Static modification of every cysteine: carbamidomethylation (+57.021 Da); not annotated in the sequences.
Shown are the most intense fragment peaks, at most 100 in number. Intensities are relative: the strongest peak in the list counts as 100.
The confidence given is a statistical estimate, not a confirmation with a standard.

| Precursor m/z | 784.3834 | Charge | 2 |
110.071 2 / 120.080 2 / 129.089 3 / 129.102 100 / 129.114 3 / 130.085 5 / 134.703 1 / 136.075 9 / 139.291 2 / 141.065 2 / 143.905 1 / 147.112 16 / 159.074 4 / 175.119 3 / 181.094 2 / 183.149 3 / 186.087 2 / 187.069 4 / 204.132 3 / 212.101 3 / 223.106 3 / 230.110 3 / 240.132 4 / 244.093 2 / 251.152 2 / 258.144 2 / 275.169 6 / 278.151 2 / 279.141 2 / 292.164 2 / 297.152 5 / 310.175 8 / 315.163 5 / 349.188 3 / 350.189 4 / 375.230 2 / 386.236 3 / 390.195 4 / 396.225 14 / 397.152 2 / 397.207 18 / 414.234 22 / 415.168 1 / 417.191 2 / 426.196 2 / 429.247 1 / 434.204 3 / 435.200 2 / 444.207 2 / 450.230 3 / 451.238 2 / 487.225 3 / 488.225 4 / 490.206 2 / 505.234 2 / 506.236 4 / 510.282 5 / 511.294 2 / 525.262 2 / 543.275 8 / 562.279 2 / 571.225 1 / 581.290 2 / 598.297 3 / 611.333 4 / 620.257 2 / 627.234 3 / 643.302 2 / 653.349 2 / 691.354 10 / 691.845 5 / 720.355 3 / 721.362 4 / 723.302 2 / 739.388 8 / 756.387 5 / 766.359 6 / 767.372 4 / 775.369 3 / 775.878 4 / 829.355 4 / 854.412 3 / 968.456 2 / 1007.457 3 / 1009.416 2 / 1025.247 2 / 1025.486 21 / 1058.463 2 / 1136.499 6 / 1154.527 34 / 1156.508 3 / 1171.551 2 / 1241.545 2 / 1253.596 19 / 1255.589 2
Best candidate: GEKVEGNDQTISYK, 0.99
PTMs: none
Precursor mass error: -0.2 ppm
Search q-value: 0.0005
Peak assignments: y1-H2O (129.10), y1-NH3 (130.09), imm. Y (136.08), y1 (147.11), a2 (159.07), b2 (187.07), QT-H2O internal (212.10), QT internal (230.11), EK-H2O internal (240.13), DQ internal (244.09), EK internal (258.14), y2-H2O (292.16), b3-H2O (297.15), y2 (310.18), b3 (315.16), a4 (386.24), b4-H2O (396.23), y3 (397.21), b4 (414.23), y4 (510.28), b5-H2O (525.26), b5 (543.28), y5 (611.33), y12 2+ (691.35), y6 (739.39), parent-H2O 2+ (775.37), parent-NH3 2+ (775.88), b8 (829.36), y7 (854.41), y8 (968.46), y9-H2O (1007.46), y9 (1025.49), b10 (1058.46), y10-H2O (1136.50), y10 (1154.53), b11 (1171.55), b12-NH3 (1241.55), y11 (1253.60)

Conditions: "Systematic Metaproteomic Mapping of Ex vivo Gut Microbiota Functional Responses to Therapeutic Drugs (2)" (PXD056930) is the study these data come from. Peptides were produced with trypsin as the protease. The instrument was Orbitrap Exploris 480, and the fragmentation method was HCD.